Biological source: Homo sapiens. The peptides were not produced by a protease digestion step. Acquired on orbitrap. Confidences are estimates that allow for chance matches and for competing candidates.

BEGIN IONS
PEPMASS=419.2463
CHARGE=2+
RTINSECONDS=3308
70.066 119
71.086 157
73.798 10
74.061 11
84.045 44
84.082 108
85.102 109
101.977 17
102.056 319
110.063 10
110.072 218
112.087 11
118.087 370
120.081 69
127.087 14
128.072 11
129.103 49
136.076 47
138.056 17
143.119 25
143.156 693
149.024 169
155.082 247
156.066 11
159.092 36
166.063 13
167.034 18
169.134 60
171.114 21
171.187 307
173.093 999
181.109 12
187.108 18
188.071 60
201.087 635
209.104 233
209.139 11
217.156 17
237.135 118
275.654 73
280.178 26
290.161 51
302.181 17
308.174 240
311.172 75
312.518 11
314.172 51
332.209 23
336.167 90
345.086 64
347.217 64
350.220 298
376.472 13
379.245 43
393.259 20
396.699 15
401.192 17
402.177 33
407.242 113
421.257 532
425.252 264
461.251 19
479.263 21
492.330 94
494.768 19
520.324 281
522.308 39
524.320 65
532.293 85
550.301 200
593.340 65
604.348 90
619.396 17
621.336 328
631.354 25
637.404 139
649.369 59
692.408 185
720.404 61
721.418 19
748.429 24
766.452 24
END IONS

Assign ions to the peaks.
173.093	a2
201.087	b2
421.257	int LVHA
118.087	y1
621.336	b6
102.056	Imm-E
350.220	int LVH
425.252	y4
308.174	int VHA
110.072	Imm-H
550.301	b5
692.408	a7
637.404	y6
407.242	y4-H2O
532.293	b5-H2O
311.172	b6++
275.654	b5++
524.320	y5
593.340	a6
720.404	b7
314.172	b3
84.045	Imm-E-H2O
522.308	a5
748.429	y7-H2O
766.452	y7
479.263	int ELVH
217.156	y2

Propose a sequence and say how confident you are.
AELVHAVV (99%)

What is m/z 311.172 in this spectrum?
You are looking at b6++ at m/z 311.172, which corresponds to the first 6 residues (AELVHA), charge 2+.

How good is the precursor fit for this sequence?
Using the theoretical m/z of 419.2451, one obtains an error of +2.9 ppm.

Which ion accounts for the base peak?
m/z 173.093 corresponds to a2, i.e. the first 2 residues (AE), charge 1+, minus CO.

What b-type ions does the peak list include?
b2, b3, b5, b6 and b7.